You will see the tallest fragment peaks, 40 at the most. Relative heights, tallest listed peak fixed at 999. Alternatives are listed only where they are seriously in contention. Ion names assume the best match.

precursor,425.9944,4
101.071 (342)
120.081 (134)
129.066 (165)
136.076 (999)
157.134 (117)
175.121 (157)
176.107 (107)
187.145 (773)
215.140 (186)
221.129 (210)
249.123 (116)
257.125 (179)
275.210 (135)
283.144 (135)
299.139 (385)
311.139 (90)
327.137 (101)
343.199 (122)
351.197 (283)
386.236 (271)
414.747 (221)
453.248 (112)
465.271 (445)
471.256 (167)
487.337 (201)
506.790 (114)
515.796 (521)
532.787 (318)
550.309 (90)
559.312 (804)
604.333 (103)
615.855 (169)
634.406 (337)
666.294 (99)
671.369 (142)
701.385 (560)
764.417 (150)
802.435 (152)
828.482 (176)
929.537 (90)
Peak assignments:
Q immonium: 101.071
F immonium: 120.081
int(GA): 129.066
y(1): 175.121
a(2): 187.145
b(2): 215.140
int(GAQ): 257.125
b(4): 343.199
y(6)²⁺: 386.236
y(7)²⁺: 414.747
b(5)-H2O: 453.248
y(8)²⁺: 465.271
b(5): 471.256
y(4): 487.337
y(9)-H2O²⁺: 506.790
y(9)²⁺: 515.796
y(10)-H2O²⁺: 550.309
y(10)²⁺: 559.312
y(11)²⁺: 615.855
y(5): 634.406
b(7): 671.369
y(7): 828.482
y(8): 929.537
Match: TLGAQISTTGHFAIKR
Probability correct: 0.99
PTMs: none; Elemental formula: C75H125N23O22; Mass error: +6.8 ppm; Matched intensity: 59%; Backbone bonds with an ion: 11 of 15; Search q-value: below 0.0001; Source protein: Amino acid ABC transporter, periplasmic amino acid-binding protein (DVU_1238, Q72CP5); Residues the ladder does not order: T1-L2, G3-A4, A13-K15

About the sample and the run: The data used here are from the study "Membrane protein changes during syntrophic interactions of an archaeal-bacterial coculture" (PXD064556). The study covers Nitratidesulfovibrio vulgaris str. Hildenborough and Methanococcus maripaludis S2. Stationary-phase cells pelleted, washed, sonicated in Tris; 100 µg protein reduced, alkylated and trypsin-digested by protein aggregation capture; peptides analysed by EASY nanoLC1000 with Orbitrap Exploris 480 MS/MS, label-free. Sample details: material: whole cells; medium: CCMA medium, anaerobic, 37 °C; time: stationary phase. Enzymatic digestion was performed using trypsin. The peptide ions were fragmented by HCD; the mass spectrometer was Orbitrap Exploris 480.